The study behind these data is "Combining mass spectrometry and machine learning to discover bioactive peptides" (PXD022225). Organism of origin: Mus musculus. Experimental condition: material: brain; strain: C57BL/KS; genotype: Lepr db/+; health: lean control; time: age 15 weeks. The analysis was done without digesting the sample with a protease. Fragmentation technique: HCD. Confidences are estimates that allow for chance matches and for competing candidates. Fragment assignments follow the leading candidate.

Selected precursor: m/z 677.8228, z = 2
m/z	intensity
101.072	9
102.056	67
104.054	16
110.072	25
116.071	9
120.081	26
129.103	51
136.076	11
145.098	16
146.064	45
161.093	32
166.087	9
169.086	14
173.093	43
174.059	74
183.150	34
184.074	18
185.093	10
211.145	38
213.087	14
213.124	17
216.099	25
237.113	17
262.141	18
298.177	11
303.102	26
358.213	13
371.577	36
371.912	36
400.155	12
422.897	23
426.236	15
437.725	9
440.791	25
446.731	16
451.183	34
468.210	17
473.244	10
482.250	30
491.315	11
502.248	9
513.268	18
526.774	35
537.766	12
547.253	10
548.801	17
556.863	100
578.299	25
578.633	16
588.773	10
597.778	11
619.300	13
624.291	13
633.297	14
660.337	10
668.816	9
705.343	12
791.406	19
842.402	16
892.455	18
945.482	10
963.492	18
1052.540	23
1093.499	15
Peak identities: 102.056 (immonium E); 104.054 (immonium M); 110.072 (immonium H); 146.064 (a1); 161.093 (y2); 174.059 (b1); 262.141 (y3); 303.102 (b2); 400.155 (b3); 526.774 (y10²⁺); 547.253 (b9²⁺); 588.773 (b10-H2O²⁺); 597.778 (b10²⁺); 624.291 (b11-H2O²⁺); 633.297 (b11²⁺); 668.816 (precursor-H2O²⁺); 705.343 (y7); 842.402 (y8); 1052.540 (y10); 1093.499 (b9)
Rank 1: [Acetyl]-MEPLHKDAETAA (0.99)
Formula: C57H91N15O21S; Monoisotopic mass: 1353.6235 Da; Error: +5.6 ppm; Share of listed intensity explained: 34%; From protein: Protein stum homolog (Stum, Q0VBF8); Position in protein: 1-12; Organism: Mus musculus; Neutral mass: 1353.631 Da; Order taken from the database: K6-E9